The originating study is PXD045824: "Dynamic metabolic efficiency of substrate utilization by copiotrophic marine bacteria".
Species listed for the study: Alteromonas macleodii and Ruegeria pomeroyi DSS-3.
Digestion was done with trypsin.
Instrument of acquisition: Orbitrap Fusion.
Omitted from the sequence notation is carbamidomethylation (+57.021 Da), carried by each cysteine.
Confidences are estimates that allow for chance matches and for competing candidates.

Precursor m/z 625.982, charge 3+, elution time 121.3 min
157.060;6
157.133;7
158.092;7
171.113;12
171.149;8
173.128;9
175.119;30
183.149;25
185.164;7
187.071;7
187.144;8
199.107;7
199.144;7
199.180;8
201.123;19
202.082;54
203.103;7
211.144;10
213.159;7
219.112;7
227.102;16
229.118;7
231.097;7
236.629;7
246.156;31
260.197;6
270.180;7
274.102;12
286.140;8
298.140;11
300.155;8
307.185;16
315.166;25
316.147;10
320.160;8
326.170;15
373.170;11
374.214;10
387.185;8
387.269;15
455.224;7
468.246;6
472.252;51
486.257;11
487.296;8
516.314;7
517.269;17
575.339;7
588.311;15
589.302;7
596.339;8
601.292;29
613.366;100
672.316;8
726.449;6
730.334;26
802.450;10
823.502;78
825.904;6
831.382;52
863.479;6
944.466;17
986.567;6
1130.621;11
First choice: ISDAVLDAFLTEEPEAR, probability 0.99
Molecular formula: C82H130N20O30 | Share of listed intensity explained: 37% | Protein: S-adenosylmethionine synthase (metK, Q5LLL2) | Position in protein: 25-41 | Protein's organism: Ruegeria pomeroyi | Observed mass: 1874.924 Da | Residues the ladder does not order: I1-S2, L6-F9, P14-E15
Interpreted peaks: 831.382 (y(7)), 472.252 (y(4)), 246.156 (y(2)), 175.119 (y(1)), 601.292 (y(5)), 730.334 (y(6)), 201.123 (b(2)), 944.466 (y(8)), 274.102 (internal SDA), 298.140 (b(3)-H2O), 486.257 (b(5)), 373.170 (internal SDAV), 316.147 (b(3)), 173.128 (a(2)), 387.185 (b(4)), 286.140 (internal DAV), 300.155 (internal LDA), 455.224 (y(4)-NH3), 236.629 (y(4)++), 158.092 (y(1)-NH3), 468.246 (b(5)-H2O)
Apparently also in the isolation window: SNIVGYIGSYPIPEVIR [z=3] - 202.082 (b(2)), 315.166 (b(3)), 387.269 (y(3)), 516.314 (y(4)), 613.366 (y(5)), 726.449 (y(6)), 823.502 (y(7)), 986.567 (y(8)), 1130.621 (y(10))